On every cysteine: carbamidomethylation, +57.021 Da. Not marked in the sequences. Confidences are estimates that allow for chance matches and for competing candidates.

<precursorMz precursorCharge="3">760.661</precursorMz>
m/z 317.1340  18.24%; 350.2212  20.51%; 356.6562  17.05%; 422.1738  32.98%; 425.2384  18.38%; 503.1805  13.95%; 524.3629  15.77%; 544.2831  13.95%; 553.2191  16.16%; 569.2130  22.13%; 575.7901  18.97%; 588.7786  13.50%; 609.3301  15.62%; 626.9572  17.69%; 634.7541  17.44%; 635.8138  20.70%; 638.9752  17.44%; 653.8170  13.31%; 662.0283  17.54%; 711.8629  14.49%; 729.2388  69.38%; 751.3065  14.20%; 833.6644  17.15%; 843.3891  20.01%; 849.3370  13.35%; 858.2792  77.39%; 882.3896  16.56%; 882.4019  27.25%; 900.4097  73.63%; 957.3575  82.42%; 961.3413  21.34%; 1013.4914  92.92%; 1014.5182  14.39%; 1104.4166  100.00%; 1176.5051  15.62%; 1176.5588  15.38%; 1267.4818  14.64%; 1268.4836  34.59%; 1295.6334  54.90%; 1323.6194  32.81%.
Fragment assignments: y3 = 422.1738, y4 = 569.2130, y5 = 729.2388, y6 = 858.2792, y7 = 957.3575, y8 = 1104.4166, y9 = 1267.4818, b3 = 350.2212, b8 = 843.3891, b9 = 900.4097, b10 = 1013.4914, b11 = 1176.5588, b11++ = 588.7786, b12 = 1323.6194, b13++ = 711.8629, b9-H2O = 882.4019, a12 = 1295.6334
First choice: LHVMAGM(+15.99)SGLYFVECM(+15.99)DCK (medium, 65%); else LHVM(+15.99)AGMSGLYFVECM(+15.99)DCK (very low, 35%)

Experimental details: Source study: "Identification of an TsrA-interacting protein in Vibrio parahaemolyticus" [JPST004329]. Recorded for this sample: organism: Vibrio parahaemolyticus; strain: RIMD2210633. The digestion used trypsin.